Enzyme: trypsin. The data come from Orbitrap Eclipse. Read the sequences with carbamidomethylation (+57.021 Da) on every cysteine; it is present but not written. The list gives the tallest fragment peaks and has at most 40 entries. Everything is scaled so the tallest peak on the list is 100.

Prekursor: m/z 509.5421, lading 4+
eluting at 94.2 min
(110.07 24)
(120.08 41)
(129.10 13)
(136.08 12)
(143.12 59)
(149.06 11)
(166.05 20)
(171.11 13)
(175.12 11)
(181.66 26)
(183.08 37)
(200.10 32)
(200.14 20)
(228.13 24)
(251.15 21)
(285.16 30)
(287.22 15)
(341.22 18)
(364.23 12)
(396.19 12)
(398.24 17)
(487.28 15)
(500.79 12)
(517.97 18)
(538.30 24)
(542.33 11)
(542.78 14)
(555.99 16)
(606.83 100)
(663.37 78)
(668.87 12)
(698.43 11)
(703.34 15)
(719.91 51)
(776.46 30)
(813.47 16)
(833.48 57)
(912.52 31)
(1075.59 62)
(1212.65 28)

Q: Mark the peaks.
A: 542.33 y6; 698.43 y7 +R; 912.52 y9 +VD; 1075.59 y10 +Y; 538.30 y10 2+; 1212.65 y11 +H; 606.83 y11 2+; 663.37 y12 2+ +I; 719.91 y13 2+ +I; 776.46 y14 2+ +L; 517.97 y14 3+; 833.48 y15 2+ +N; 555.99 y15 3+; 200.10 b2 +AQ; 129.10 y1-H2O; 183.08 b2-NH3; 143.12 internal-GI-CO; 171.11 internal-GI; 200.14 internal-IN-CO; 228.13 internal-IN; 251.15 internal-IH; 285.16 internal-GIN; 341.22 internal-INL; 364.23 internal-IIH; 398.24 internal-GINL; 110.07 H immonium; 136.08 Y immonium

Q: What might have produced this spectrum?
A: AQGINLIIHYVDRPGALGK
Confidence: confident, 99%
Close rivals: -

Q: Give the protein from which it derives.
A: D-3-phosphoglycerate dehydrogenase (serA, P9WNX3), residues 451 to 469.

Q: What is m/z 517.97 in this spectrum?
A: Identity of m/z 517.97: y14 3+ - the last 14 residues (LIIHYVDRPGALGK), charge 3+.

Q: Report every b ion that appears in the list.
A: b2.

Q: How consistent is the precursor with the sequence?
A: Calculated m/z 509.5416 implies an error of +0.9 ppm.